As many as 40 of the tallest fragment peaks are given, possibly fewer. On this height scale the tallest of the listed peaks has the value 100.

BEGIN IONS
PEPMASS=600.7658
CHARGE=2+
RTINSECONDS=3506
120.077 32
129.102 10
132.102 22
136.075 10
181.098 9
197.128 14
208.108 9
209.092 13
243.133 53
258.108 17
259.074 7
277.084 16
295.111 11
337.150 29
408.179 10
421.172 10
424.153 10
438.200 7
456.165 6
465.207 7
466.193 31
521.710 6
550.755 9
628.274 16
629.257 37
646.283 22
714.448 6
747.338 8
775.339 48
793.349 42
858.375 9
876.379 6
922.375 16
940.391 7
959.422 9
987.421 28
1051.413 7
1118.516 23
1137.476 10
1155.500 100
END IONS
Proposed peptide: QPQEYFM[Oxidation]EL
Confidence in the match: 99%
Competing matches: nothing close
PTMs: oxidation on M7
Formula: C54H77N11O18S
Backbone bonds with an ion: 4 of 8
Source protein: DnaJ homolog subfamily A member 3, mitochondrial (DNAJA3, Q96EY1)
Protein positions: 207-215
Measured neutral mass: 1199.517 Da
Peak labels:
132.102,y1
408.179,y3
646.283,b5
793.349,b6
940.391,b7
243.133,y2-H2O
208.108,b2-H2O
209.092,b2-NH3
337.150,b3-NH3
465.207,b4-H2O
466.193,b4-NH3
628.274,b5-H2O
629.257,b5-NH3
775.339,b6-H2O
922.375,b7-H2O
1051.413,b8-H2O
258.108,QE internal
259.074,M[Oxidation]E-H2O internal
277.084,M[Oxidation]E internal
295.111,FM[Oxidation] internal
421.172,QEY internal
424.153,FM[Oxidation]E internal
136.075,Y immonium

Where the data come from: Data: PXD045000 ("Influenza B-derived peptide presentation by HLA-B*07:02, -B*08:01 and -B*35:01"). The specimen is from Homo sapiens. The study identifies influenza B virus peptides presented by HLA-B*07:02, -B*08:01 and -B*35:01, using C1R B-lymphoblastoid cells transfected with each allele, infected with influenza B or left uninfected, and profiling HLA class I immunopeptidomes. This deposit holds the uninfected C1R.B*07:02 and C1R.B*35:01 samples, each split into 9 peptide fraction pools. Protease digestion: not performed. These spectra were measured on Q Exactive.